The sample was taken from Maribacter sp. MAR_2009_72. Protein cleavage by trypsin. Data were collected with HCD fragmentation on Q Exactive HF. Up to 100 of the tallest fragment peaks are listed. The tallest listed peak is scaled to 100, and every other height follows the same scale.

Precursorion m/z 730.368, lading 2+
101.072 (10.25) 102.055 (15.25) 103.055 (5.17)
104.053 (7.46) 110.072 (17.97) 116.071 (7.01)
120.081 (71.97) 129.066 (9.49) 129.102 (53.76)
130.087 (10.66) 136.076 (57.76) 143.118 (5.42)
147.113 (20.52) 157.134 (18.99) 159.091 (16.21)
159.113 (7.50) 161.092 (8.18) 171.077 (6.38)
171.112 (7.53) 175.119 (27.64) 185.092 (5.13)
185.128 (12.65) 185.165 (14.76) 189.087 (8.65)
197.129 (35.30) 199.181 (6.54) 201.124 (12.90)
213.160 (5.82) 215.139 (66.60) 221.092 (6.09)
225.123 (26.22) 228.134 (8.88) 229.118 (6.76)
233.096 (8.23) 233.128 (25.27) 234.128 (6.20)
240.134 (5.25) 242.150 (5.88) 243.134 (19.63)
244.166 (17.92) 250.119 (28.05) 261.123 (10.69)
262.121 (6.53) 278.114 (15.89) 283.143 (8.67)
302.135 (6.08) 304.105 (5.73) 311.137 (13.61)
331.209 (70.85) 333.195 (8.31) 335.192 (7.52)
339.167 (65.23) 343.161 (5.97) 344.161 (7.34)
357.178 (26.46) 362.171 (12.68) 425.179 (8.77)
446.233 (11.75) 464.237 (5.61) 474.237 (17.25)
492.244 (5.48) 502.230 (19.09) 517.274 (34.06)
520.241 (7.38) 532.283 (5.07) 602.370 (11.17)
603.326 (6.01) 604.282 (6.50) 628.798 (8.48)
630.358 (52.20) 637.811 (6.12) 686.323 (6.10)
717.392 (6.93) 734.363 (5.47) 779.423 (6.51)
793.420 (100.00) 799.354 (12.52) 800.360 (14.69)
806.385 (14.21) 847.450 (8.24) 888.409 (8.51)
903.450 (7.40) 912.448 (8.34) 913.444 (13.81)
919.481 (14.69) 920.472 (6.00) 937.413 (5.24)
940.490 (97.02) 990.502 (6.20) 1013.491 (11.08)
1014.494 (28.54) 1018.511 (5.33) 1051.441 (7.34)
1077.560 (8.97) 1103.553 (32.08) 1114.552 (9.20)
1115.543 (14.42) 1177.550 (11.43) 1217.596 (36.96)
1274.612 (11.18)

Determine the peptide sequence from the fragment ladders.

The 2+ precursor at m/z 730.368 corresponds to a neutral mass of 1458.721 Da.

The y ladder begins at 19.018 (water plus a proton) and is read from the C-terminus:
y1 175.119: +156.101 = R
y ion 331.209: +156.090 = a mass that would fit R, or G + V
y ion 446.233: +115.024 = D
y ion 517.274: +71.041 = A
y ion 630.358: +113.084 = L/I
y ion 793.420: +163.062 = Y
y ion 940.490: +147.070 = F
y ion 1103.553: +163.063 = Y
y ion 1217.596: +114.043 = N
Gap from the last y ion to MH+: 242.13 = a mass that would fit E + L/I, or K + N

b ladder as read from the N-terminus, with a proton (1.007) as the base:
b2 243.134: +242.127 = a mass that would fit E + L/I, or K + N
b3 357.178: +114.044 = N
b4 520.241: +163.063 = Y
b ion 1014.494: +494.253 = residues left unassigned

Partial sequence: {242.127}NYFYLAD{156.090}R. Read L as L or I.

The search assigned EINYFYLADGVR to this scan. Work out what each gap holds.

242.127 Da is EI, whose residues add up to 242.127.
156.090 Da is GV, whose residues add up to 156.090.
The whole peptide comes to 1458.714 Da, against 1458.721 measured.

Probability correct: 0.99
Assignments:
| m/z | ion |
|---|---|
| 175.119 | y1+ |
| 331.209 | y3+ |
| 446.233 | y4+ |
| 517.274 | y5+ |
| 630.358 | y6+ |
| 793.420 | y7+ |
| 940.490 | y8+ |
| 1103.553 | y9+ |
| 1217.596 | y10+ |
| 243.134 | b2+ |
| 357.178 | b3+ |
| 520.241 | b4+ |
| 1014.494 | b8+ |
| 225.123 | b2-H2O+ |
| 339.167 | b3-H2O+ |
| 502.230 | b4-H2O+ |
| 102.055 | a1+ |
| 215.139 | a2+ |
| 492.244 | a4+ |
| 157.134 | internal LA-CO |
| 185.128 | internal LA |
| 228.134 | internal IN |
| 250.119 | internal NY-CO |
| 278.114 | internal NY |
| 283.143 | internal YF-CO |
| 311.137 | internal YF |
| 343.161 | internal ADGV |
| 120.081 | Imm-F |
| 136.076 | Imm-Y |